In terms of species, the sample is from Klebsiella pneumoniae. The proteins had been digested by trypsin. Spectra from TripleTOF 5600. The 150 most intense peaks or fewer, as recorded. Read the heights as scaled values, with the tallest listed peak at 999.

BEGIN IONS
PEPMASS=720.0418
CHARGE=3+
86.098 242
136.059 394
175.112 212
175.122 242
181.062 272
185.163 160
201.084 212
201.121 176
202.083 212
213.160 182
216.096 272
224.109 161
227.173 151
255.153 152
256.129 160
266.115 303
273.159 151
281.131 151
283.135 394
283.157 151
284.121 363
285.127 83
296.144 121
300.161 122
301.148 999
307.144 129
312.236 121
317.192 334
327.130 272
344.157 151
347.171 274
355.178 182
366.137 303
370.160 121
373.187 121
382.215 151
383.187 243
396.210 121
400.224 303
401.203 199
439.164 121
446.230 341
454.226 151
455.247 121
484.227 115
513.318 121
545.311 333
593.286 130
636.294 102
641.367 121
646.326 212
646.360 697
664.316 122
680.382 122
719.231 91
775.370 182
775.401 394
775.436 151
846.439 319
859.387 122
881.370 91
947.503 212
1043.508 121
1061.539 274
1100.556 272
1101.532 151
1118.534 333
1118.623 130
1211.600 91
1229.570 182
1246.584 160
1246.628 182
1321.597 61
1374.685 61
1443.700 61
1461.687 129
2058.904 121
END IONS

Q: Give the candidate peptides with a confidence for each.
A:
#1 NSVVILASQQGNTAETVEAAR, almost certain, 99%

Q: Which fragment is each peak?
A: 86.098 = imm L/I, 175.122 = y1, 202.083 = b2, 213.160 = VI internal, 273.159 = y5^2, 283.135 = b3-H2O, 284.121 = b3-NH3, 285.127 = b3-NH3 isotope, 300.161 = VEA internal, 301.148 = b3, 317.192 = y3, 344.157 = SQQ internal, 382.215 = b4-H2O, 383.187 = b4-NH3, 400.224 = b4, 446.230 = y4, 513.318 = b5, 545.311 = y5, 646.360 = y6, 775.401 = y7, 846.439 = y8, 947.503 = y9, 1043.508 = y10-H2O, 1061.539 = y10, 1100.556 = y11-H2O, 1101.532 = y11-NH3, 1118.534 = y11, 1229.570 = y12-NH3, 1246.584 = y12, 1374.685 = y13, 1443.700 = y14-H2O, 1461.687 = y14

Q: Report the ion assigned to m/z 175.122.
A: For m/z 175.122, the assignment is y1: the last residue (R), charge 1+.

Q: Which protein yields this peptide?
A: Phosphosugar isomerase (frlB_1, A0A378CD66), residues 71 to 91; the same sequence is also encoded elsewhere (other genes: 3).